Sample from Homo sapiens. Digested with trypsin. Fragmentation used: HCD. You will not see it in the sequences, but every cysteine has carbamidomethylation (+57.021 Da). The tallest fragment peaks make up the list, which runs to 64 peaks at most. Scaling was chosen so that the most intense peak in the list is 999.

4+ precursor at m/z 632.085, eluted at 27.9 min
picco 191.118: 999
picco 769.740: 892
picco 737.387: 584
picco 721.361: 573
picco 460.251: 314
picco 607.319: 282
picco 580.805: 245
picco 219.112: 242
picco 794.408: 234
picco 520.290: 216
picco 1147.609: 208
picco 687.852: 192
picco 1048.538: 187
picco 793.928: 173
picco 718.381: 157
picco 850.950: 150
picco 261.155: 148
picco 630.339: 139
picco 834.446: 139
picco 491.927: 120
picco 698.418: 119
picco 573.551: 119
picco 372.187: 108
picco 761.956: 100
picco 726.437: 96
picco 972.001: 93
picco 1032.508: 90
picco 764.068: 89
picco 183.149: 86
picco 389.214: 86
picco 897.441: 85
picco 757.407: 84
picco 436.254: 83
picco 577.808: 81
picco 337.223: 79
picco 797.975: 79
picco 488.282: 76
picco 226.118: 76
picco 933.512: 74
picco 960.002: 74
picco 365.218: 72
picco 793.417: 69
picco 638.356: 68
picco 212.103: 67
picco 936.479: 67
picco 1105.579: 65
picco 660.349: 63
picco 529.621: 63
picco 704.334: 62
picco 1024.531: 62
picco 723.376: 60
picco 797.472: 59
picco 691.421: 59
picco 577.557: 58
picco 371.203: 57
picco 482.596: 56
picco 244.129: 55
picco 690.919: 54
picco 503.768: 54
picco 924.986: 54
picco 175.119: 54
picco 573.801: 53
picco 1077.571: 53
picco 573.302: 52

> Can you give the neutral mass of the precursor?
In daltons, 2524.311, from (m/z − 1.00728) × 4.

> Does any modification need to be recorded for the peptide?
No modifications to list.

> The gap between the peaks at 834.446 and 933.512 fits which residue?
The two peaks differ by 99.066; this matches valine (V), residue mass 99.068.

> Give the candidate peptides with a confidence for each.
AFPGPLAKDDTHKVDVINFAQNK (99%)

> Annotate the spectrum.
a2 (191.118); b2 (219.112); y2-NH3 (244.129); y2 (261.155); int(PGPL) (365.218); y3-H2O (371.203); y3-NH3 (372.187); y3 (389.214); int(PGPLA) (436.254); y4 (460.251); y21⁴⁺ (577.557); y21⁴⁺ isotope (577.808); y5 (607.319); y11²⁺ (638.356); y6-NH3 (704.334); y19³⁺ (718.381); y6 (721.361); y20³⁺ (737.387); y13²⁺ (757.407); y21³⁺ (769.740); y7 (834.446); y8 (933.512); y16²⁺ (936.479); b18²⁺ (960.002); y17²⁺ (972.001); b19-H2O²⁺ (1024.531); y9 (1048.538); y20²⁺ (1105.579); y10 (1147.609)